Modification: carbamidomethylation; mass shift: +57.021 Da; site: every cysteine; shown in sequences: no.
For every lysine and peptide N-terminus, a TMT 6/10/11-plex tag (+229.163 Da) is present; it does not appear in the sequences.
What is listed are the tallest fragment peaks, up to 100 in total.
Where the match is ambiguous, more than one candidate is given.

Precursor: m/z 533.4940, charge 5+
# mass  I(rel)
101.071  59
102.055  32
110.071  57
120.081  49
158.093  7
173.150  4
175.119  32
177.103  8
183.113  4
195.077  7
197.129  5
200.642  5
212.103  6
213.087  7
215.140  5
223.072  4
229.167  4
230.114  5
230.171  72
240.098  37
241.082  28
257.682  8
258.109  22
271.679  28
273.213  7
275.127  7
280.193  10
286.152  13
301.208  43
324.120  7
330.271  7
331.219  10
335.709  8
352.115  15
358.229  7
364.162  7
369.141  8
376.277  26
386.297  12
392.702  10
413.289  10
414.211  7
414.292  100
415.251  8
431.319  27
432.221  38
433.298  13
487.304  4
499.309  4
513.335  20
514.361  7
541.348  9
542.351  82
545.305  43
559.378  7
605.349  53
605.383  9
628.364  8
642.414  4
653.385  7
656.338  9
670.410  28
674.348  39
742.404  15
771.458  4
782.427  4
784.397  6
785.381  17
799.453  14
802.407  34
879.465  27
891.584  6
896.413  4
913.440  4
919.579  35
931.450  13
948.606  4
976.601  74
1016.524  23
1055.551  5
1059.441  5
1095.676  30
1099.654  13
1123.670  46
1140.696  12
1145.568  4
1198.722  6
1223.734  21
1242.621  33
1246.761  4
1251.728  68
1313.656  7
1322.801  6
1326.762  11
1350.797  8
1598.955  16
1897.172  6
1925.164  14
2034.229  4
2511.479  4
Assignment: QGFKGFQVAPEHHNDHK
Match confidence: 0.99
Not ruled out: none close
Elemental formula: C112[13C]12H186N31[15N]3O31; Mass error: -0.0 ppm; Intensity explained: 41%; Cleavages seen: 15 of 16; Protein: Cytoplasmic aconitate hydratase (ACO1, P21399); Taxon: Homo sapiens; Precursor neutral mass: 2662.434 Da; Order not fixed by the main ion series: F3-K4
Annotated peaks: 376.277: y1 +K; 513.335: y2 +H; 628.364: y3 +D; 742.404: y4 +N; 879.465: y5 +H; 1016.524: y6 +H; 1145.568: y7 +E; 1242.621: y8 +P; 1313.656: y9 +A; 358.229: b1 +Q; 415.251: b2 +G; 919.579: b4 +FK; 976.601: b5 +G; 1123.670: b6 +F; 1251.728: b7 +Q; 1350.797: b8 +V; 891.584: a4; 948.606: a5; 1095.676: a6; 1223.734: a7; 1322.801: a8; 364.162: internal-PEH; 101.071: imm. Q; 102.055: imm. E; 110.071: imm. H; 120.081: imm. F; 230.171: whole tag

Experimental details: Taxonomy: Homo sapiens. Sample details: strain: iPSC line with NKX2-1 GFP and SFTPC tdTomato reporters; material: iPSC-derived alveolar epithelial type 2 cells; genotype: doxycycline-inducible KRAS G12D in AAVS1; extract: whole proteome; tmt mix: doxycycline vs vehicle. The proteins were cleaved with trypsin. Tandem mass spectra were obtained on Q Exactive HF-X. Note that fragments of known charge are reported as if singly charged.